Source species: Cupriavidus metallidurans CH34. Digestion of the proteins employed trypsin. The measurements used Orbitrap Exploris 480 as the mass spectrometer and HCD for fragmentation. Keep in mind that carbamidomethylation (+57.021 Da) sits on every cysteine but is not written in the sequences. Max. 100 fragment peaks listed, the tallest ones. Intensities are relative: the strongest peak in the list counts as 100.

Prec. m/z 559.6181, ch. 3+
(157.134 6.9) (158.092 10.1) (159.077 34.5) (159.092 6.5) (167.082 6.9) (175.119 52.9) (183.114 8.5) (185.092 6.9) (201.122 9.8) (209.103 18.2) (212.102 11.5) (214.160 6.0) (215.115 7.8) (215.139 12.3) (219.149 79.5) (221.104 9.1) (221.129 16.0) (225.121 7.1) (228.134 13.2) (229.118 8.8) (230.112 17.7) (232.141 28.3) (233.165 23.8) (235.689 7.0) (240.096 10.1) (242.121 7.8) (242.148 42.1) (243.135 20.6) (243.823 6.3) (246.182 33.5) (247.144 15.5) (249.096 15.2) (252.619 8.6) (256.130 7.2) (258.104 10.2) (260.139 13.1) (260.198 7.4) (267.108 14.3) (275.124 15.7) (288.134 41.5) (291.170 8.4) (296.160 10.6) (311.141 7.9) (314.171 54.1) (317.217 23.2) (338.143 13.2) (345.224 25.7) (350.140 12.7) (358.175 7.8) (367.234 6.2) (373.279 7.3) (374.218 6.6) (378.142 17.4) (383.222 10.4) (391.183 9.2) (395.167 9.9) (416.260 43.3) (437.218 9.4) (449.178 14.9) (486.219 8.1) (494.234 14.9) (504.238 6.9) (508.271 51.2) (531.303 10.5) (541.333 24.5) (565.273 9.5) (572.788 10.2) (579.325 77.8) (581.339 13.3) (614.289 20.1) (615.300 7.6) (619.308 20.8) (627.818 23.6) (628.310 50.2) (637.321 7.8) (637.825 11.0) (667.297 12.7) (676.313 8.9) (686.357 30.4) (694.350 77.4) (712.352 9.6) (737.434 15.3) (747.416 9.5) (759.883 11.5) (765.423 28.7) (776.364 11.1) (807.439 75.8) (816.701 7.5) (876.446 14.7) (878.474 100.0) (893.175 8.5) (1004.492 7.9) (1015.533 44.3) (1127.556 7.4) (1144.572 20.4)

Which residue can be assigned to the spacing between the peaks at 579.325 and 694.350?
The step is 115.025; aspartate (D) has residue mass 115.027 and matches it.

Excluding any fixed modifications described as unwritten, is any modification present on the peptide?
None.

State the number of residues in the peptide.
Residues: 15.

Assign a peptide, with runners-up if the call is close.
* GTFVQEHAIDYAIGR	0.99

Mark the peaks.
158.092: y1-17; 159.077: b2; 175.119: y1; 201.122: ID-28 internal; 209.103: HA internal; 215.115: y2-17; 219.149: FV-28 internal; 228.134: VQ internal; 229.118: ID internal; 232.141: y2; 242.148: AIG internal; 247.144: FV internal; 267.108: EH internal; 288.134: b3-18; 338.143: EHA internal; 345.224: y3; 391.183: b7-18^2; 395.167: QEH internal; 416.260: y4; 437.218: HAID internal; 494.234: VQEH internal; 508.271: y9^2; 572.788: y10^2; 579.325: y5; 627.818: y11-18^2; 628.310: y11-17^2; 686.357: y12^2; 694.350: y6; 759.883: y13^2; 807.439: y7; 878.474: y8; 1015.533: y9; 1127.556: y10-17; 1144.572: y10

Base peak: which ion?
The signal at m/z 878.474 corresponds to y8, namely the last 8 residues (AIDYAIGR), charge 1+.

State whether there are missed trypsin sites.
There are none.

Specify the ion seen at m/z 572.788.
mz=572.788; ion=y10^2; description=the last 10 residues (EHAIDYAIGR), charge 2+

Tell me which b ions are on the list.
b2.